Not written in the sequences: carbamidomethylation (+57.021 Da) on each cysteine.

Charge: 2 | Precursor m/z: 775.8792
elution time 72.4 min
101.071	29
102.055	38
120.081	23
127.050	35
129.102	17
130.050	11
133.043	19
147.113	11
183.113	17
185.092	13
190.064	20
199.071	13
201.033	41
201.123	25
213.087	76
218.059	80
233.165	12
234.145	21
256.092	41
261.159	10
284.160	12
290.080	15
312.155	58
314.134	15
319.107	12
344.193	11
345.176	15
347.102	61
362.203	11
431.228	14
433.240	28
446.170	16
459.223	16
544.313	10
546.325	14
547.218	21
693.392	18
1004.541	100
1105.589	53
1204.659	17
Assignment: GCEVTPDVFLAQSK - confident, 99%
Chemical formula: C67H107N17O23S | Theoretical neutral mass: 1549.7446 Da | Mass error: -0.5 ppm | Bond coverage: 10 of 13 | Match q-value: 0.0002 | Protein's organism: Brugia malayi | Measured neutral mass: 1549.744 Da
Ions assigned: 1004.541 [y9]; 218.059 [b2]; 213.087 [internal PD]; 347.102 [b3]; 312.155 [internal PDV]; 1105.589 [y10]; 102.055 [Imm-E]; 101.071 [Imm-Q]; 433.240 [y4]; 201.123 [internal VT]; 120.081 [Imm-F]; 234.145 [y2]; 547.218 [b5]; 190.064 [a2]; 133.043 [Imm-C(cam)]; 693.392 [y6]; 129.102 [y1-18]; 183.113 [internal VT-18]; 1204.659 [y11]; 459.223 [internal PDVF]; 446.170 [b4]; 290.080 [internal CE]; 314.134 [internal TPD]; 345.176 [y3-17]; 546.325 [y5]; 185.092 [internal PD-28]; 319.107 [a3]; 233.165 [internal FL-28]; 147.113 [y1]; 344.193 [y3-18]; 362.203 [y3]; 261.159 [internal FL]

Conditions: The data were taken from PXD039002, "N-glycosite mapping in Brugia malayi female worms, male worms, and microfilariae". The sample was taken from Brugia malayi. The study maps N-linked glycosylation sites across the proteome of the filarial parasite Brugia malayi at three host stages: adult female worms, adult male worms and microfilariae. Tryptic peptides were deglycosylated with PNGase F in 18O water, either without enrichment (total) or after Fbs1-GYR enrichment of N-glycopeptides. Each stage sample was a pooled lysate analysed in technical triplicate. Recorded for this sample: material: microfilariae; time: microfilariae; treatment: PNGase F deglycosylation in 18O water; extract: total tryptic peptides (no enrichment). The proteins underwent trypsin digestion. Instrument used: Q Exactive. Fragmentation used: HCD.